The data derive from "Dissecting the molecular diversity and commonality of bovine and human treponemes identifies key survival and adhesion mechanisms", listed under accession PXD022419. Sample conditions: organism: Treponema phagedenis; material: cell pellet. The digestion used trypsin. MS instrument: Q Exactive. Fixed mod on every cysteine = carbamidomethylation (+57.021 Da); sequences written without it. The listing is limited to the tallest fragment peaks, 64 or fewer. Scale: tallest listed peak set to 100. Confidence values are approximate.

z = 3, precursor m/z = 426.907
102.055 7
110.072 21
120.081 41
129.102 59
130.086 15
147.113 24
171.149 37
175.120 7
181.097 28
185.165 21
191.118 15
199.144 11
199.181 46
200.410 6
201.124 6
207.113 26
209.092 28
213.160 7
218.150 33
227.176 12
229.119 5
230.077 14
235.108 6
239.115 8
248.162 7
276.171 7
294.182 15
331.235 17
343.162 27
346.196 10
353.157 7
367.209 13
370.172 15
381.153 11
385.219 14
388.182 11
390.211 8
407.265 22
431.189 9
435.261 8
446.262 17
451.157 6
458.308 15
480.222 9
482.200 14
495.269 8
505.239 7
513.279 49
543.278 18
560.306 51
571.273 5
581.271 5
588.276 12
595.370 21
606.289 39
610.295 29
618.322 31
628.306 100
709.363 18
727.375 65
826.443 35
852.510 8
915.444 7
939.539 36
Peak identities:
m/z 147.113: y1
m/z 248.162: y2
m/z 385.219: y3
m/z 513.279: y5
m/z 628.306: y6
m/z 727.375: y7
m/z 826.443: y8
m/z 129.102: y1-H2O
m/z 130.086: y1-NH3
m/z 367.209: y3-H2O
m/z 495.269: y5-H2O
m/z 610.295: y6-H2O
m/z 709.363: y7-H2O
m/z 209.092: b2-H2O
m/z 435.261: b4-H2O
m/z 102.055: a1
m/z 343.162: internal-VDGA
m/z 381.153: internal-DGAH
m/z 110.072: H immonium
Sequences that fit:
- EPLIVVDGAHTK (0.99)
PTMs: none
Chemical formula: C57H95N15O18
Backbone bonds with an ion: 7 of 11
Measured neutral mass: 1277.699 Da
Probable co-eluting peptide: AFKGDSLNDLAK, 3+, precursor 426.89. Ions: y2 218.150, y3 331.235, y4 446.262, y5 560.306, b6 606.289